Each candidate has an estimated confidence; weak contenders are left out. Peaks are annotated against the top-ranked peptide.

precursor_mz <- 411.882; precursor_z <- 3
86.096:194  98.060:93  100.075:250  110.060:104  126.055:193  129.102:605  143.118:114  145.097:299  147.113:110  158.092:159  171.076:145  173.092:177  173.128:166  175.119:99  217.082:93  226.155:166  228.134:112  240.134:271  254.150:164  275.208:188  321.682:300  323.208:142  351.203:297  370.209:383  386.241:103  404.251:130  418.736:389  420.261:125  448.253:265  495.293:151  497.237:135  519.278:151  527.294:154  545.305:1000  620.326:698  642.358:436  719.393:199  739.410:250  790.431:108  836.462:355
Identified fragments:
- 620.33: y(5)
- 129.10: y(1)-H2O
- 719.39: y(6)
- 86.10: imm. L/I
- 275.21: y(2)
- 519.28: y(4)
- 497.24: b(5)-H2O
- 404.25: y(3)
- 147.11: y(1)
- 790.43: y(7)
- 386.24: y(3)-H2O
- 217.08: b(2)
ID: ESLNAVTDEKK 0.99
Chemical formula: C51H88N14O21; Monoisotopic mass: 1232.6248 Da; Bond coverage: 8 of 10; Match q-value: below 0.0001; From protein: Uncharacterized protein (KIW84_074098, A0A9D4VSV0); Residues: 700-710; Precursor neutral mass: 1232.624 Da

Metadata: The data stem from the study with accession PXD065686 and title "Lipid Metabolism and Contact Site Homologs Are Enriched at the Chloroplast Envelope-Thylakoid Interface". This sample is of Lathyrus oleraceus origin. Sample conditions: material: chloroplast membrane fraction; extract: sucrose gradient membrane fraction, in-gel tryptic digest. Digest: trypsin. The mass spectrometer was Orbitrap Eclipse.